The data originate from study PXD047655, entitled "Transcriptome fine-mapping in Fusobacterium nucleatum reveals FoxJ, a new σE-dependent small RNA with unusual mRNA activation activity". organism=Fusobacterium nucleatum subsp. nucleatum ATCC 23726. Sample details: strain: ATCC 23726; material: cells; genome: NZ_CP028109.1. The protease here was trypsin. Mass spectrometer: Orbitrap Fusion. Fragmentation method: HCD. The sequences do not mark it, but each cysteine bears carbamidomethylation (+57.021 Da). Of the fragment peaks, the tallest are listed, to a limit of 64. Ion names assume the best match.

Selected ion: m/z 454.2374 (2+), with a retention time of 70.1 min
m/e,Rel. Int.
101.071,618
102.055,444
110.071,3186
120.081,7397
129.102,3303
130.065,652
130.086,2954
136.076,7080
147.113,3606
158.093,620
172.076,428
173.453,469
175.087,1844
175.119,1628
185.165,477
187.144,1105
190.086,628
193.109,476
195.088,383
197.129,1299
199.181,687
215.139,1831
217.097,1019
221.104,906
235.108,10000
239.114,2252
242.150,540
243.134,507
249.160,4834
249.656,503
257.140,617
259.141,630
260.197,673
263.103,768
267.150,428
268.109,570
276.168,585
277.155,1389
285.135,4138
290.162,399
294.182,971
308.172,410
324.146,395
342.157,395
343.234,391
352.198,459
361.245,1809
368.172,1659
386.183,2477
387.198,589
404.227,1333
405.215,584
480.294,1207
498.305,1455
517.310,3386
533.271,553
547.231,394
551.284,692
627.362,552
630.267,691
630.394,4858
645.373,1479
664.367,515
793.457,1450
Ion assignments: 110.071 imm(H), 120.081 imm(F), 129.102 y_1-H2O, 130.086 y_1-NH3, 147.113 y_1, 235.108 a_2, 249.656 y_4++, 260.197 y_2, 263.103 b_2, 343.234 y_3-H2O, 352.198 internal HTI, 361.245 y_3, 368.172 internal FHT-H2O, 386.183 internal FHT, 480.294 y_4-H2O, 498.305 y_4, 547.231 b_4, 627.362 y_5-H2O, 630.267 b_5-H2O, 645.373 y_5
Assignment: DFFHTIK
Confidence: firm, 99%
Modified residues: none
Calculated mass: 906.4600 Da
Precursor error: +0.3 ppm
Explained intensity: 45%
Source protein: Putative iron-sulfur cluster-binding protein (HMPREF0397_1653, D5REL8)
Position in protein: 461-467
Species: Fusobacterium nucleatum
Neutral mass: 906.460 Da